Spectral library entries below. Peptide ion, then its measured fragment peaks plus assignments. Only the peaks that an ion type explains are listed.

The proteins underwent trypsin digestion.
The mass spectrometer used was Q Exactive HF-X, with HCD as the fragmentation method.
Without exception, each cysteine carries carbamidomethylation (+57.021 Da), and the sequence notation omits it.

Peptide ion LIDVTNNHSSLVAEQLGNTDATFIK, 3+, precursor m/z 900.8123
mz=101.073; rel=121; annotation=Imm-Q
mz=120.083; rel=318; annotation=Imm-F
mz=129.104; rel=132; annotation=y1-H2O
mz=130.088; rel=79; annotation=y1-NH3
mz=147.115; rel=221; annotation=y1
mz=199.183; rel=507; annotation=a2
mz=201.089; rel=176; annotation=int(AE)
mz=227.179; rel=212; annotation=b2
mz=240.101; rel=115; annotation=int(EQ-H2O)
mz=258.113; rel=91; annotation=int(EQ)
mz=260.200; rel=91; annotation=y2
mz=329.150; rel=188; annotation=int(AEQ)
mz=342.206; rel=227; annotation=b3
mz=407.270; rel=128; annotation=y3
mz=508.320; rel=100; annotation=y4
mz=579.360; rel=142; annotation=y5
mz=597.819; rel=103; annotation=b11^2+
mz=647.349; rel=103; annotation=b12^2+
mz=682.872; rel=91; annotation=b13^2+
mz=694.388; rel=97; annotation=y6
mz=747.387; rel=118; annotation=b14^2+
mz=795.437; rel=132; annotation=y7
mz=891.463; rel=80; annotation=y8-H2O
mz=892.449; rel=68; annotation=y8-NH3
mz=909.481; rel=173; annotation=y8
mz=949.476; rel=128; annotation=y9-NH3
mz=966.502; rel=1000; annotation=y9
mz=1079.589; rel=328; annotation=y10
mz=1081.544; rel=119; annotation=b10
mz=1176.612; rel=77; annotation=b11-H2O
mz=1190.616; rel=84; annotation=y11-NH3
mz=1194.625; rel=182; annotation=b11
mz=1207.649; rel=96; annotation=y11
mz=1237.629; rel=73; annotation=y23^2+
mz=1293.696; rel=261; annotation=b12
mz=1336.683; rel=76; annotation=y12
mz=1364.734; rel=125; annotation=b13
mz=1407.724; rel=89; annotation=y13
mz=1493.792; rel=101; annotation=b14
Estimated confidence: secure, 99%

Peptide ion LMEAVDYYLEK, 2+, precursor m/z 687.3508
mz=104.055; rel=78; annotation=Imm-M
mz=129.104; rel=120; annotation=y1-H2O
mz=130.088; rel=60; annotation=y1-NH3
mz=136.078; rel=96; annotation=Imm-Y
mz=147.115; rel=171; annotation=y1
mz=201.090; rel=62; annotation=int(EA)
mz=217.140; rel=1000; annotation=a2
mz=233.099; rel=61; annotation=int(ME-CO)
mz=245.135; rel=386; annotation=b2
mz=258.148; rel=129; annotation=y2-H2O
mz=261.094; rel=128; annotation=int(ME)
mz=276.159; rel=82; annotation=y2
mz=332.131; rel=91; annotation=int(MEA)
mz=371.234; rel=348; annotation=y3-H2O
mz=374.179; rel=119; annotation=b3
mz=389.245; rel=147; annotation=y3
mz=442.168; rel=69; annotation=int(DYY)
mz=445.216; rel=74; annotation=b4
mz=552.311; rel=130; annotation=y4
mz=715.374; rel=166; annotation=y5
mz=830.406; rel=286; annotation=y6
mz=929.474; rel=201; annotation=y7
mz=1000.512; rel=296; annotation=y8
mz=1111.544; rel=77; annotation=y9-H2O
mz=1129.555; rel=439; annotation=y9
mz=1260.604; rel=80; annotation=y10
Estimated confidence: probable, 90%

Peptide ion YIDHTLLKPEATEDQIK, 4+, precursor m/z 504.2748
mz=101.072; rel=100; annotation=Imm-Q
mz=110.073; rel=75; annotation=Imm-H
mz=129.104; rel=278; annotation=y1-H2O
mz=130.088; rel=99; annotation=y1-NH3
mz=136.078; rel=1000; annotation=Imm-Y
mz=147.115; rel=142; annotation=y1
mz=242.190; rel=40; annotation=y2-H2O
mz=249.163; rel=169; annotation=a2
mz=298.144; rel=44; annotation=int(PEA)
mz=388.260; rel=68; annotation=y3
mz=515.763; rel=111; annotation=y9^2+
mz=579.978; rel=59; annotation=y15^3+
mz=632.334; rel=196; annotation=y5
mz=733.381; rel=61; annotation=y6
mz=743.423; rel=63; annotation=y13^2+
mz=804.424; rel=75; annotation=y7
mz=933.465; rel=46; annotation=y8
mz=1030.516; rel=122; annotation=y9
Estimated confidence: secure, 98%

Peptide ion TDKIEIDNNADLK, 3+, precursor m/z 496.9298
mz=102.057; rel=78; annotation=Imm-E
mz=129.104; rel=1000; annotation=y1-H2O
mz=130.088; rel=230; annotation=y1-NH3
mz=147.115; rel=509; annotation=y1
mz=189.090; rel=167; annotation=a2
mz=217.085; rel=182; annotation=b2
mz=225.127; rel=115; annotation=int(IE-H2O)
mz=229.122; rel=90; annotation=int(ID)
mz=230.081; rel=80; annotation=int(DN)
mz=242.188; rel=124; annotation=y2-H2O
mz=243.137; rel=100; annotation=int(IE)
mz=244.134; rel=141; annotation=int(DK)
mz=260.200; rel=885; annotation=y2
mz=301.118; rel=93; annotation=int(NAD)
mz=327.171; rel=111; annotation=b3-H2O
mz=345.181; rel=168; annotation=b3
mz=357.217; rel=130; annotation=y3-H2O
mz=375.229; rel=218; annotation=y3
mz=415.161; rel=121; annotation=int(DNNA)
mz=440.257; rel=181; annotation=b4-H2O
mz=446.267; rel=315; annotation=y4
mz=458.266; rel=260; annotation=b4
mz=543.283; rel=96; annotation=y5-NH3
mz=560.312; rel=349; annotation=y5
mz=569.302; rel=159; annotation=b5-H2O
mz=587.312; rel=659; annotation=b5
mz=657.332; rel=115; annotation=y6-NH3
mz=674.357; rel=332; annotation=y6
mz=700.401; rel=99; annotation=b6
mz=772.356; rel=200; annotation=y7-NH3
mz=789.382; rel=408; annotation=y7
mz=815.424; rel=105; annotation=b7
Estimated confidence: secure, 99%